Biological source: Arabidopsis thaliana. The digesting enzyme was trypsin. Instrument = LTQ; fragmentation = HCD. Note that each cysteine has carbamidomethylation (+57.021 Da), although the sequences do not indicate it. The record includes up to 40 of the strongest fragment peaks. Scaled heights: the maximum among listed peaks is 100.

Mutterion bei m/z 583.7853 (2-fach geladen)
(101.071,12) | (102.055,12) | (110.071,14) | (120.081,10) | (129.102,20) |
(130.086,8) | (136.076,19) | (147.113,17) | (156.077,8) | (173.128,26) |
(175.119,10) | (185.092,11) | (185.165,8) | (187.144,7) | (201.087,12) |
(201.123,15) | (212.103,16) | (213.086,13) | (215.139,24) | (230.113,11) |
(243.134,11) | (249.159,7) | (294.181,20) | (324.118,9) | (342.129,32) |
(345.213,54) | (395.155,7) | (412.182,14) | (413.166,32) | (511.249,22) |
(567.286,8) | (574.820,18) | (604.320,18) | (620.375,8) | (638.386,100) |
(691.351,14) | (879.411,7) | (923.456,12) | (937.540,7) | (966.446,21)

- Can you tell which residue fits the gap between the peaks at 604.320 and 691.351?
  The spacing of 87.031 matches serine (S), whose residue mass is 87.032.

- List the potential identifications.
  VTSGMSPAFNR
Certainty: 0.99
Other candidates: nothing close

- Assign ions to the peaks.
  120.08	immonium F
173.13	a(2)
175.12	y(1)
201.12	b(2)
604.32	y(5)
691.35	y(6)
879.41	y(8)
966.45	y(9)

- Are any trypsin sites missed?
  It has none.

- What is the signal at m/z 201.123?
  At m/z 201.123 the ion is b(2), which denotes the first 2 residues (VT), charge 1+.

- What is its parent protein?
  Branched-chain-amino-acid aminotransferase-like protein 2 (At5g27410, Q9ASR4), residues 356 to 366; the same sequence is also encoded elsewhere (other genes: 3).